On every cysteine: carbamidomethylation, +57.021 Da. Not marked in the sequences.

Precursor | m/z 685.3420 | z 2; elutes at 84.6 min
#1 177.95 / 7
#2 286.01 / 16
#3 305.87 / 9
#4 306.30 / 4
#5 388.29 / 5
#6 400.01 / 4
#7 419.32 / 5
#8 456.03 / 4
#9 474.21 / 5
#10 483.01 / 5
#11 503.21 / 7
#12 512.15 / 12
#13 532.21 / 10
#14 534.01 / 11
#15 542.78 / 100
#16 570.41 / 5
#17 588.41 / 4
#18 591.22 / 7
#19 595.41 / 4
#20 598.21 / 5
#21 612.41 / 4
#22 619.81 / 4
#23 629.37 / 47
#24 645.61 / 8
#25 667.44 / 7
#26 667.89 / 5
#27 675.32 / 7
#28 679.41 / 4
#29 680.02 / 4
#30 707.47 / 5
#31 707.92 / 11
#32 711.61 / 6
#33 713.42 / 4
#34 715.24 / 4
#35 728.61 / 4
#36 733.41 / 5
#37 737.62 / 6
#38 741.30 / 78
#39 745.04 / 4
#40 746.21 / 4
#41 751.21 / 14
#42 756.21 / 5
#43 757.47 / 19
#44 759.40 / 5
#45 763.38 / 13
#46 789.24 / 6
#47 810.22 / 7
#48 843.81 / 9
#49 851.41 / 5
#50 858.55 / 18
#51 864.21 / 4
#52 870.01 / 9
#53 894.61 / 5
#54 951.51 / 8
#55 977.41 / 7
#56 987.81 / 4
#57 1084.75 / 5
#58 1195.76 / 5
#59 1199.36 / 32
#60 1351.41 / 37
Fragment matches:
286.01: b(3)
305.87: y(2)
419.32: y(3)
512.15: b(5)
532.21: y(4)
534.01: y(9)-H2O²⁺
542.78: y(9)²⁺
595.41: b(6)-H2O
612.41: y(5)-NH3
629.37: y(5)
741.30: b(7)
757.47: y(6)
858.55: y(7)
951.51: b(9)
1199.36: y(10)
First choice: LGDPETQPILMR (confident)
Elemental formula: C59H100N16O19S
Error: -27.5 ppm
Matched intensity: 56%
Bonds covered: 8 of 11
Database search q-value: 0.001
Species: Desulfobacula toluolica
Residues the ladder does not order: L1-G2, P4-E5, M11-R12

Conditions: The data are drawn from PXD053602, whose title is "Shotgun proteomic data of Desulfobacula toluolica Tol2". Organism: Desulfobacula toluolica Tol2. Enzymatic digestion was performed using trypsin. The spectra were recorded on Bruker Daltonics amaZon series. Fragment tolerance: 0.5 m/z.